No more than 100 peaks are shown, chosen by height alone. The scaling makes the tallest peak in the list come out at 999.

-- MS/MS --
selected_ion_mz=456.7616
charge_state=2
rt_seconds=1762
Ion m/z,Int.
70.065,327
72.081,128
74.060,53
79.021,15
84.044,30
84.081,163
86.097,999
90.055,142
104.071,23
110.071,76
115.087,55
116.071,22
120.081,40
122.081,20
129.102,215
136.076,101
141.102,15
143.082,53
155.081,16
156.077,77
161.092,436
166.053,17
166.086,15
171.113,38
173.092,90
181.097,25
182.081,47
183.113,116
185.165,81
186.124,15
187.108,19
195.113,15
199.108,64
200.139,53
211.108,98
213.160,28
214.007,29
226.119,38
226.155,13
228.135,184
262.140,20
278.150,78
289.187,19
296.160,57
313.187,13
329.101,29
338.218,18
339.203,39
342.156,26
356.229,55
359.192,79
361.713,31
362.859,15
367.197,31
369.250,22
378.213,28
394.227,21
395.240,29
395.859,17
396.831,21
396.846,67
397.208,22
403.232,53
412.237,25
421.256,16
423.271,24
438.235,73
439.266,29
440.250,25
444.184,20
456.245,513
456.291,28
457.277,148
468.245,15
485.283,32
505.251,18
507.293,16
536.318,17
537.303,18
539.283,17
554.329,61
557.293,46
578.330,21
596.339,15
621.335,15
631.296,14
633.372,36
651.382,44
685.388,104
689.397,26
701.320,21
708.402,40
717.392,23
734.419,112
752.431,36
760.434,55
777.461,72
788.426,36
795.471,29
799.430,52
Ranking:
1. LNKTPPTAA - high, 99%
Mods: none; Formula: C40H69N11O13; Intensity explained: 58%; Bonds covered: 7 of 8; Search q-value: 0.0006; Protein: Autism susceptibility gene 2 protein (AUTS2, Q8WXX7); Species: Homo sapiens; Neutral mass: 911.509 Da; Residues whose order the peaks leave open: T4-P5
Assignments: 70.065 Imm-P, 74.060 Imm-T, 84.081 Imm-K-17, 86.097 Imm-L/I, 90.055 y1, 143.082 y2-18, 155.081 TA-18 internal, 161.092 y2, 171.113 TP-28 internal, 173.092 TA internal, 181.097 TP-18 internal, 195.113 PP internal, 199.108 TP internal, 200.139 a2, 211.108 b2-17, 228.135 b2, 262.140 y3, 278.150 TPP-18 internal, 296.160 TPP internal, 338.218 b3-18, 339.203 b3-17, 356.229 b3, 359.192 y4, 367.197 PPTA internal, 397.208 TPPT internal, 403.232 b8-18^2, 412.237 b8^2, 438.235 y5-18, 439.266 b4-18, 440.250 b4-17, 536.318 b5-18, 537.303 b5-17, 539.283 y6-18, 554.329 b5, 557.293 y6, 633.372 b6-18, 651.382 b6, 685.388 y7, 734.419 b7-18, 752.431 b7, 799.430 y8

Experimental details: Organisms in this study: Homo sapiens and Human immunodeficiency virus 1. Data were acquired on peptides that had not been treated with a protease. Acquired on Q Exactive HF.